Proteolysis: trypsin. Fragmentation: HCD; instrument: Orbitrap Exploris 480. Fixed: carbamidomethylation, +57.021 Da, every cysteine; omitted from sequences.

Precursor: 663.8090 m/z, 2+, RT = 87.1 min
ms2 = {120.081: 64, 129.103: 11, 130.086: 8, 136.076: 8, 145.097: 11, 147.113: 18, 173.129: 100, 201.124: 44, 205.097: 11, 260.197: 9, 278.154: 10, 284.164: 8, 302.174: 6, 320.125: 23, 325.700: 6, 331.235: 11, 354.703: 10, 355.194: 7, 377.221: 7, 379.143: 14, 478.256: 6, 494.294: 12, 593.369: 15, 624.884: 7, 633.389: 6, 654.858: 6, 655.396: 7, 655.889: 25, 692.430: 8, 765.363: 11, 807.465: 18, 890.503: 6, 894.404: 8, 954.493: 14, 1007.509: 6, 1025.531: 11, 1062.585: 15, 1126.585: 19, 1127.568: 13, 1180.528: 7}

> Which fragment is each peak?
  120.081 imm. F
  320.125 b3
  147.113 y1
  129.103 y1-18
  765.363 y6
  205.097 b2
  278.154 y2
  894.404 y7
  130.086 y1-17
  377.221 y3

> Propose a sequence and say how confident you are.
FGDLEDCIVMK [near certain]

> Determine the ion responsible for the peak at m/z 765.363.
m/z 765.363 is y6: the last 6 residues (DCIVMK), charge 1+.

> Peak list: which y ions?
y1, y2, y3, y6 and y7.

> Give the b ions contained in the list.
b2 and b3.

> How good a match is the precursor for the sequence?
Theoretical m/z 663.8071; mass error +2.9 ppm.